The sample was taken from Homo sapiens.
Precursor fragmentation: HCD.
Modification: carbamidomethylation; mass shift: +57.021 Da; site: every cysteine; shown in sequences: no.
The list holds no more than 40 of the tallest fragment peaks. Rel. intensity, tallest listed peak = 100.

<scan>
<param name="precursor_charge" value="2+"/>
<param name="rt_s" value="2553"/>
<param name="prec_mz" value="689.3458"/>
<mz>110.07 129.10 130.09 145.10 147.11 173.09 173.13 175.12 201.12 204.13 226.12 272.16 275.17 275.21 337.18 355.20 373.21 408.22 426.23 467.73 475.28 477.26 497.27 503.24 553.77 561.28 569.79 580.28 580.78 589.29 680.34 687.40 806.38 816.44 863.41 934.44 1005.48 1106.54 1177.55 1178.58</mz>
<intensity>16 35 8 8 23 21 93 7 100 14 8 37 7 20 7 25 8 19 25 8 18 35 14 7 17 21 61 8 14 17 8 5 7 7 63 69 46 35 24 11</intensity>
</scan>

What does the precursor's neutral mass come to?
Result 1376.677 Da; calc: (m/z − 1.00728) × 2.

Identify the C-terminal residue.
K = lysine.

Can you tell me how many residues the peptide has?
Number of residues: 14.

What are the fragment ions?
y1-H2O at 129.10, y1-NH3 at 130.09, int AT-CO at 145.10, y1 at 147.11, int AT at 173.09, a2 at 173.13, b2 at 201.12, b3 at 272.16, y2 at 275.21, b4-H2O at 355.20, b4 at 373.21, b5-H2O at 426.23, y9++ at 467.73, y4 at 475.28, b6-H2O at 497.27, y10++ at 503.24, y11++ at 553.77, y12++ at 589.29, p-H2O++ at 680.34, y7 at 806.38, y8 at 863.41, y9 at 934.44, y10 at 1005.48, y11 at 1106.54

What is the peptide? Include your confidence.
SLATAAGSEDAEKK
Conf.: 0.99

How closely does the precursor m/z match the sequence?
Computed m/z 689.3464, giving -0.9 ppm error.

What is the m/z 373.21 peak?
At m/z 373.21: b4, corresponding to the first 4 residues (SLAT), charge 1+.